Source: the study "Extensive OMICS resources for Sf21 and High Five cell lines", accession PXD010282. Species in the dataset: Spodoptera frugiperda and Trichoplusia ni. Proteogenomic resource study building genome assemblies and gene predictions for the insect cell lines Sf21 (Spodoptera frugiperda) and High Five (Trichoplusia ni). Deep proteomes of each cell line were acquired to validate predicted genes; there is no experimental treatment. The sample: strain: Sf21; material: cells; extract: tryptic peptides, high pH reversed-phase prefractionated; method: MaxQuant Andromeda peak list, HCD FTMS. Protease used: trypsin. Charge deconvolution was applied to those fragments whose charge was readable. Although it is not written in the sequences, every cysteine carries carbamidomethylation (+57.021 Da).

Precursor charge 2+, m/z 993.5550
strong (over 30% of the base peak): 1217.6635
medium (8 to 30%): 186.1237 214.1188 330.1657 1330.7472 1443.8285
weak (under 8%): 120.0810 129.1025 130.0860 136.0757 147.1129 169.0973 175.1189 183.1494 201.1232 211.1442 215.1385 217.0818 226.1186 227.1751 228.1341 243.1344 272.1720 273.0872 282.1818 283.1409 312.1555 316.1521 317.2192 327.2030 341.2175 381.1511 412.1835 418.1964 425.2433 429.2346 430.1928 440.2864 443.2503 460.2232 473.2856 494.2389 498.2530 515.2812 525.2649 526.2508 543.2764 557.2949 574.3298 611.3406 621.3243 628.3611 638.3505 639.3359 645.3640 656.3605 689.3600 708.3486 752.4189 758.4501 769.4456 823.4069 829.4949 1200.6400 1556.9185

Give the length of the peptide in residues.
19 residues long.

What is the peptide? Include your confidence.
1. NVSELLLPQYALATGGLAR - 99%

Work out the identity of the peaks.
136.0757 = imm. Y, 175.1189 = y1, 183.1494 = LP-CO internal, 186.1237 = a2, 211.1442 = LP internal, 214.1188 = b2, 215.1385 = EL-CO internal, 217.0818 = SE internal, 226.1186 = PQ internal, 227.1751 = LL internal, 228.1341 = GGL internal, 243.1344 = EL internal, 283.1409 = b3-H2O, 312.1555 = SEL-H2O internal, 316.1521 = VSE internal, 330.1657 = SEL internal, 412.1835 = b4-H2O, 429.2346 = VSEL internal, 430.1928 = b4, 443.2503 = SELL internal, 473.2856 = y5, 515.2812 = a5, 525.2649 = b5-H2O, 526.2508 = b5-NH3, 543.2764 = b5, 574.3298 = y6, 638.3505 = b6-H2O, 639.3359 = b6-NH3, 645.3640 = y7, 656.3605 = b6, 752.4189 = b7-NH3, 758.4501 = y8, 769.4456 = b7, 829.4949 = y9, 1200.6400 = y12-NH3, 1217.6635 = y12, 1330.7472 = y13, 1443.8285 = y14, 1556.9185 = y15

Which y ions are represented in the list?
y1, y5, y6, y7, y8, y9, y12, y13, y14 and y15.